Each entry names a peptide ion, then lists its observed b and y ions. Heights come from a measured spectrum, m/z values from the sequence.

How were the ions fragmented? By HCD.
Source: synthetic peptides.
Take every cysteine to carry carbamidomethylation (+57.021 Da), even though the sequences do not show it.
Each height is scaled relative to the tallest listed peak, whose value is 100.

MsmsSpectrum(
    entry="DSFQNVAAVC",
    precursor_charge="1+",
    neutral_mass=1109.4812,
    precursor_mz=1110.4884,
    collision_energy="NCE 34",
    mz=np.array([691.305,592.236,179.048,478.193,278.117,833.379,762.342,350.135,349.154,203.066,420.191,932.447,519.260]),
    height=np.array([100,75,51,48,44,29,27,21,15,13,9,4,4]),
    ann=["b6","b5","y1","b4","y2","b8","b7","b3","y3","b2","y4","b9","y5"]
)

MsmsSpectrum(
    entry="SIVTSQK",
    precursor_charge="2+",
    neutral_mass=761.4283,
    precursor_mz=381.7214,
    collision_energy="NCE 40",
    mz=np.array([201.123,362.203,463.251,147.113,562.320,275.171]),
    height=np.array([100,72,65,57,40,31]),
    ann=["b2","y3","y4","y1","y5","y2"]
)

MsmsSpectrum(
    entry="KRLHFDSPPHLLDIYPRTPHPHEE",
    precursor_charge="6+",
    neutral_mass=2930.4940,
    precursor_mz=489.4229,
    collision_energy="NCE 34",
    mz=np.array([148.060,519.616,442.741,511.215,608.323,550.268,491.267,539.793,405.884,268.177,414.162,399.224,745.855,443.579,341.711,481.274,535.346,256.111,557.311,631.799,459.230,778.920,688.341,802.397,664.865,683.350,721.407,981.526,360.198,285.203]),
    height=np.array([100,50,40,40,35,34,33,33,28,26,19,14,12,12,10,9,9,8,7,6,5,5,5,5,5,4,3,3,2,2]),
    ann=["y1","b13^3","b7^2","y4","b10^2","y9^2","b8^2","b9^2","b10^3","b4^2","y3","b6^2","y12^2","b11^3","b5^2","b12^3","b4","y4^2","b14^3","y10^2","y11^3","b13^2","y11^2","y13^2","b11^2","y17^3","b12^2","b8","b9^3","b2"]
)

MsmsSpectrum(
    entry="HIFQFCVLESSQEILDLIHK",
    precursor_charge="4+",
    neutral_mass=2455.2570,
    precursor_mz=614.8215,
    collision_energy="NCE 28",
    mz=np.array([762.917,526.277,706.375,673.346,641.854,932.445,812.451,833.376,738.451,625.367,284.172,851.535,980.578,417.192,598.338,337.176,510.340,892.467,1282.700,251.150,147.113,397.256,398.219,263.642,508.947,1195.668,1108.636,466.726,1045.529,554.822,644.336,1411.743,595.313,369.729,523.268,426.271]),
    height=np.array([100,78,62,56,47,44,44,40,37,25,21,19,19,16,15,15,13,13,12,12,10,9,9,9,9,7,7,6,5,4,2,2,2,1,1,1]),
    ann=["y13^2","b4","y12^2","b5","y11^2","b7","y14^2","b6","y6","y5","y2","y7","y8","b6^2","y10^2","b5^2","y4","y15^2","y11","b2","y1","y3","b3","b4^2","y13^3","y10","y9","b7^2","b8","y9^2","y16^3","y12","y15^3","y6^2","b8^2","y7^2"]
)

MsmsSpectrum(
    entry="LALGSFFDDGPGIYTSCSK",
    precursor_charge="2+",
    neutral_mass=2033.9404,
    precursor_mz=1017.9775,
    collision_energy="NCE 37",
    mz=np.array([745.319,582.255,481.208,1069.498,185.128,1012.477,394.175,234.145,1299.552,1184.525,1446.621,915.424,858.403,147.113,355.234,298.213,650.280]),
    height=np.array([100,76,68,65,63,40,35,23,21,18,15,14,12,7,5,4,2]),
    ann=["y6","y5","y4","y10","b2","y9","y3","y2","y12","y11","y13","y8","y7","y1","b4","b3","y12^2"]
)

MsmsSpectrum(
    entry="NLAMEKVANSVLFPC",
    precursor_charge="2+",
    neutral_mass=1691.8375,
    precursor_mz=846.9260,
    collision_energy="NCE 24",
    mz=np.array([276.101,1417.751,423.170,1270.682,179.048,1157.598,579.303,857.455,228.134,786.418,635.845,299.171,529.769,1058.530,971.498,536.254,559.254,709.379,687.349,430.212,1394.681,1465.718,907.434,1263.640,757.905,836.397]),
    height=np.array([100,24,14,7,4,4,3,3,3,2,2,2,2,1,1,1,1,1,1,1,1,1,1,1,1,1]),
    ann=["y2","b13","y3","b12","y1","b11","b11^2","b8","b2","b7","b12^2","b3","b10^2","b10","b9","y4","b5","b13^2","b6","b4","y12","y13","y8","y11","b14^2","y7"]
)

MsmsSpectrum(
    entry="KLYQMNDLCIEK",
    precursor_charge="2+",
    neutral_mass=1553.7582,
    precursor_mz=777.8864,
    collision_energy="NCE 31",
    mz=np.array([778.392,1313.586,1022.465,777.381,662.354,891.424,276.155,549.270,1150.523,1166.533,1426.671,893.419,147.113,1006.503,389.239,242.186,405.250,1279.617,1408.660,664.349,657.297,533.308,575.765,447.213,583.770,503.755]),
    height=np.array([100,33,26,18,16,16,15,14,14,14,14,13,12,11,10,9,7,6,5,4,2,2,2,1,1,1]),
    ann=["b6","y10","y8","y6","y5","y7","y2","y4","y9","b9","y11","b7","y1","b8","y3","b2","b3","b10","b11","b5","y10^2","b4","y9^2","b7^2","b9^2","b8^2"]
)

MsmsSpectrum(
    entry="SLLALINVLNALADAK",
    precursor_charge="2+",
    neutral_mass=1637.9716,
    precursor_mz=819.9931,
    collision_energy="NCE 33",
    mz=np.array([1028.573,385.245,314.207,1141.658,201.123,815.462,498.329,702.378,1254.742,404.214,914.531,1325.779,218.150,588.335,517.298,333.177,824.524,147.113,611.413,1122.688,1438.863,725.456]),
    height=np.array([100,83,82,69,63,61,38,35,32,27,26,26,18,17,16,16,8,8,7,3,2,2]),
    ann=["y10","b4","b3","y11","b2","y8","b5","y7","y12","y4","y9","y13","y2","y6","y5","y3","b8","y1","b6","b11","y14","b7"]
)

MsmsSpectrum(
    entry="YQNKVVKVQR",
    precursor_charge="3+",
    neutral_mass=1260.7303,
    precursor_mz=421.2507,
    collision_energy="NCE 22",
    mz=np.array([485.811,549.841,402.246,530.341,292.129,303.178,633.336,732.404,629.409,265.674,428.790,315.208,430.753,364.742,534.267,480.287,728.478,201.627,175.119,366.706,317.171,406.172]),
    height=np.array([100,44,29,22,17,14,10,9,9,8,7,6,6,4,4,4,4,3,3,3,2,2]),
    ann=["y8^2","y9^2","y3","y4","b2","y2","b5","b6","y5","y4^2","y7^2","y5^2","b7^2","y6^2","b4","b8^2","y6","y3^2","y1","b6^2","b5^2","b3"]
)

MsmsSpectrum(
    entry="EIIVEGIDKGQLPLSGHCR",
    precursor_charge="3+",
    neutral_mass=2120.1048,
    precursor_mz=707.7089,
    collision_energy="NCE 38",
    mz=np.array([826.399,243.134,616.262,1124.563,175.119,939.483,356.218,729.346,883.454,529.230,335.150,626.833,1067.542,413.703,472.209,769.399,1252.658,939.996,1367.685,833.920,308.635]),
    height=np.array([100,52,35,33,30,22,18,15,13,11,11,7,7,7,6,6,5,5,5,4,3]),
    ann=["y7","b2","y5","y10","y1","y8","b3","y6","y16^2","y4","y2","y11^2","y9","y7^2","y3","y14^2","y11","y17^2","y12","y15^2","y5^2"]
)

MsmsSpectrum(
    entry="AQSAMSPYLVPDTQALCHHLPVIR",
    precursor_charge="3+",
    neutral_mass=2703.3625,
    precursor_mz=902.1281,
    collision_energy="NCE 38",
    mz=np.array([484.324,1656.864,200.103,828.936,734.467,287.135,597.408,871.526,175.119,1031.557,1444.784,1215.678,1144.641,722.896,358.172,878.470,288.203,572.824,1755.932,780.409,387.271,1559.811,608.343,1343.736,516.282,489.213,576.245,672.372]),
    height=np.array([100,82,65,44,36,36,31,28,26,25,22,19,18,17,11,8,7,6,6,6,5,5,4,4,3,3,2,2]),
    ann=["y4","y14","b2","y14^2","y6","b3","y5","y7","y1","y8","y12","y10","y9","y12^2","b4","y15^2","y2","y9^2","y15","y13^2","y3","y13","y10^2","y11","y8^2","b5","b6","y11^2"]
)

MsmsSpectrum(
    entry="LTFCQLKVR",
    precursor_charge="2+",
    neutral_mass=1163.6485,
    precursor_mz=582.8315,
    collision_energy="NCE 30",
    mz=np.array([475.766,526.289,950.524,803.456,643.425,175.119,215.139,402.231,515.366,402.282,274.187,1051.572,990.544,650.297]),
    height=np.array([100,78,75,57,30,24,23,23,17,16,14,14,4,2]),
    ann=["y7^2","y8^2","y7","y6","y5","y1","b2","y6^2","y4","y3","y2","y8","b8","b5"]
)